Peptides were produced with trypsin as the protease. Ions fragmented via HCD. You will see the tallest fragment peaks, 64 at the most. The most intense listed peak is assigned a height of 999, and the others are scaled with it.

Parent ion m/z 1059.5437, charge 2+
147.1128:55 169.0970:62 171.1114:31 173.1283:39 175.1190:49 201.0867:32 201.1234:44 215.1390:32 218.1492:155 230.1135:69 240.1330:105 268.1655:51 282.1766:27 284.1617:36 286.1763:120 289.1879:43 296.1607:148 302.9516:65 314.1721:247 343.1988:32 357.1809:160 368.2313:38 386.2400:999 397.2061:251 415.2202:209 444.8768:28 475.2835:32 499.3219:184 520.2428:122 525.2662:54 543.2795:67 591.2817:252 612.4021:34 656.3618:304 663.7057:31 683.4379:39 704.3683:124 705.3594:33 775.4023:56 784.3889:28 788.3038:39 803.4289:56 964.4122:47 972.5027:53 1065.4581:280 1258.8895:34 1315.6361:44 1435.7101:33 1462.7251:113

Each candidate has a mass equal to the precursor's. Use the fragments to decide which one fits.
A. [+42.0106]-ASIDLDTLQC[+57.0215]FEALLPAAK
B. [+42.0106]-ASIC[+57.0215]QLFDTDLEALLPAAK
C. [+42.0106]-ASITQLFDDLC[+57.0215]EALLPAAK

C ([+42.0106]-ASITQLFDDLC[+57.0215]EALLPAAK).

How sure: 0.99
Matched peaks:
- 147.1128: y1
- 169.0970: internal PA
- 201.0867: b2
- 201.1234: y2-NH3
- 215.1390: internal IT
- 218.1492: y2
- 230.1135: internal TQ
- 240.1330: internal PAA
- 286.1763: a3
- 289.1879: y3
- 296.1607: b3-H2O
- 314.1721: b3
- 343.1988: internal ITQ
- 368.2313: y4-H2O
- 386.2400: y4
- 397.2061: b4-H2O
- 415.2202: b4
- 499.3219: y5
- 525.2662: b5-H2O
- 543.2795: b5
- 612.4021: y6
- 656.3618: b6
- 683.4379: y7
- 803.4289: b7
- 972.5027: y9
- 1315.6361: y12
- 1462.7251: y13